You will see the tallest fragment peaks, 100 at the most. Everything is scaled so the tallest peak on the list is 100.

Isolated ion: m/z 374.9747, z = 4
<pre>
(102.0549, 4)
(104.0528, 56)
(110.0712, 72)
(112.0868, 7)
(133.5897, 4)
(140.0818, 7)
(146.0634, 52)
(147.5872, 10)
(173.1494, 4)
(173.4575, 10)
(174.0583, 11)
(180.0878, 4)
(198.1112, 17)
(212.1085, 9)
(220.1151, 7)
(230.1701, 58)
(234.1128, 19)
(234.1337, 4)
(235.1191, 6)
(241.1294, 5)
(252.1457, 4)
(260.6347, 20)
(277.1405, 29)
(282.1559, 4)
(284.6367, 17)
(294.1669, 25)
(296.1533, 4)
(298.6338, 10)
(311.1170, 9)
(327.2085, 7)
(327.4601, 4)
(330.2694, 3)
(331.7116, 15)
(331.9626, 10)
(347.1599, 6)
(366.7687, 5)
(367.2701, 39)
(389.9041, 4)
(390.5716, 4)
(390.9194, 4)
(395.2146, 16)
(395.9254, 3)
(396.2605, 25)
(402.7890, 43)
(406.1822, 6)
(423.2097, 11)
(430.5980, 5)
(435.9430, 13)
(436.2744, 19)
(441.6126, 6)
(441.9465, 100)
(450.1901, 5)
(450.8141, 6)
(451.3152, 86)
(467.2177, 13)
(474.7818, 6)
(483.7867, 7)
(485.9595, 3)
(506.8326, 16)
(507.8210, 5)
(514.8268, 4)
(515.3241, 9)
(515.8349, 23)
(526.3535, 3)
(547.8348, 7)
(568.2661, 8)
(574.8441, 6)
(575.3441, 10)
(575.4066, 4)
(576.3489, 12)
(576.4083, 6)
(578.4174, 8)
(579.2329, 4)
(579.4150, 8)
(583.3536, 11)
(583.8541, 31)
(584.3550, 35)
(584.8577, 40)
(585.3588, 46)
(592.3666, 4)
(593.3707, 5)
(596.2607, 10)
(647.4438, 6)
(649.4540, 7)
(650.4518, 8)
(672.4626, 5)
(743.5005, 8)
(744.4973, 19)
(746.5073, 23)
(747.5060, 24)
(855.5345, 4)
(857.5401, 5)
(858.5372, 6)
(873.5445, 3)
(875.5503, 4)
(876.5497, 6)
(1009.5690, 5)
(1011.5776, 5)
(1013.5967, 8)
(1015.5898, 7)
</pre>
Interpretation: (+42.01)-MHREPAK(+229.16)K(+229.16)
Probability correct: 0.99
Also possible: none close
Molecular formula: C60[13C]8H115N17[15N]2O16S
Monoisotopic mass: 1495.8699 Da
Share of listed intensity explained: 52%
Bonds covered: 6 of 7
Measured neutral mass: 1495.870 Da
Stretches of unproven order: none
Marked peaks:
ion	m/z
imm. E	102.05
imm. M	104.05
imm. H	110.07
imm. R-NH3	112.09
a1	146.06
b1	174.06
intact tag	230.17
b3++	234.11
internal HR	294.17
b4++	298.63
b2	311.12
y7++++	331.71
y7++++ 13C	331.96
b5++	347.16
y2++	367.27
y6+++	396.26
y3++	402.79
internal HRE	423.21
y7+++	441.95
b3-NH3	450.19
y4++	451.32
b3	467.22
y5-H2O++	506.83
y5++	515.83
internal PAK(+229.16)	526.35
a4	568.27
b4-NH3	579.23
b4	596.26

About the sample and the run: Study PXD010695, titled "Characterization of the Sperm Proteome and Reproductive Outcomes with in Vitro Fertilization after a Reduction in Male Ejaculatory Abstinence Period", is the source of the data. This sample is of Homo sapiens origin. Experimental condition: material: sperm from semen; clinical group: normal. Digested with trypsin. Acquisition details: instrument Orbitrap Fusion, fragmentation HCD.